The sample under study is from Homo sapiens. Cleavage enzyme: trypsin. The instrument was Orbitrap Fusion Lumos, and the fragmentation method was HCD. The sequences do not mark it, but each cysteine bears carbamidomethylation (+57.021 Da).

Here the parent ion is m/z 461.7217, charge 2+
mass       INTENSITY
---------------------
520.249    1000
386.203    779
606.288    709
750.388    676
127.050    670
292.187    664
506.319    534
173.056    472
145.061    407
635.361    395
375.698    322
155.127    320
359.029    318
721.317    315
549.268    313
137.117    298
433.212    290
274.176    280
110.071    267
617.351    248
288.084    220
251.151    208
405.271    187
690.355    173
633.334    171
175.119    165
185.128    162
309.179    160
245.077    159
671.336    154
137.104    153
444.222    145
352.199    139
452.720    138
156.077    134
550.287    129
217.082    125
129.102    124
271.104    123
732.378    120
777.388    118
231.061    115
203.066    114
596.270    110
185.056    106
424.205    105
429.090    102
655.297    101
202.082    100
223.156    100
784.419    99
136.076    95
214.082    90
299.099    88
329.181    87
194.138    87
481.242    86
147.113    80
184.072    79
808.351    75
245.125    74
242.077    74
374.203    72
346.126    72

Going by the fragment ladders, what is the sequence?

With a charge of 2+, the precursor at m/z 461.7217 amounts to 921.429 Da as a neutral molecule.

Series: y; read from: C-terminus; start: water plus a proton (19.018):
y1 155.127: +136.109 = K(+8.01)
y2 292.187: +137.060 = H
y3 405.271: +113.084 = L/I
y4 506.319: +101.048 = T
y5 635.361: +129.042 = E
y6 750.388: +115.027 = D
Between the last y ion and the whole peptide (MH+): 172.05 = possibly D + G (order not shown)

b ions, from the N-terminus, starting at a proton (1.007):
b2 173.056: +172.049 = possibly D + G (order not shown)
b3 288.084: +115.028 = D

Reading, N- to C-terminus: (172.049 Da)DETLHK(+8.01) (unresolved stretches are given as masses). L stands for leucine or isoleucine, which have the same mass.

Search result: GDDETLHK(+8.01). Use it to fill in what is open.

GD weighs 172.048, for the gap of 172.049.
The peptide's calculated mass is 921.428 Da.

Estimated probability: 0.99
Labelled peaks:
y6 750.388
y2 292.187
y4 506.319
b2 173.056
a2 145.061
y5 635.361
y6^2 375.698
y1 155.127
y1-H2O 137.117
y7^2 433.212
y2-H2O 274.176
immonium H 110.071
y5-H2O 617.351
b3 288.084
y3 405.271
y5-H2O^2 309.179
internal TLH 352.199
precursor-H2O^2 452.720
y6-H2O 732.378
y7-H2O^2 424.205
internal ETLH 481.242
internal DET 346.126